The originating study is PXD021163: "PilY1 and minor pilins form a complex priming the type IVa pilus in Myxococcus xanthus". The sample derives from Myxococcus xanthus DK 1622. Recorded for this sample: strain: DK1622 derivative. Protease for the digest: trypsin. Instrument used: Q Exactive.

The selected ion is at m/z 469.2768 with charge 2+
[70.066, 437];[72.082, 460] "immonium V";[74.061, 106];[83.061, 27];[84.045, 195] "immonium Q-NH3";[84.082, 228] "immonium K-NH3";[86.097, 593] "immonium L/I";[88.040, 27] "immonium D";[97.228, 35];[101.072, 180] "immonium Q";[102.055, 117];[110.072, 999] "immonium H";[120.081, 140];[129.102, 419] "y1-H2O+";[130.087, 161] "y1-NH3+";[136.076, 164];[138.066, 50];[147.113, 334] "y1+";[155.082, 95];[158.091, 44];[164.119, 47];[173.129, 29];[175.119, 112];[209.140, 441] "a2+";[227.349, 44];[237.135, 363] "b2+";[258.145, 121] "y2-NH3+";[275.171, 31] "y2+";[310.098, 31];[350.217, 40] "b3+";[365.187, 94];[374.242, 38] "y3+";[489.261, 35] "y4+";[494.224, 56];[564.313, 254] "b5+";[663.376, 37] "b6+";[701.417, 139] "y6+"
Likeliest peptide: HVLVDVQK
Reliability: very strong
Formula: C42H72N12O12 | Theoretical neutral mass: 936.5393 Da | Explained intensity: 76% | Bonds covered: 6 of 7 | Species: Myxococcus xanthus | Neutral mass: 936.539 Da | Stretches of unproven order: H1-V2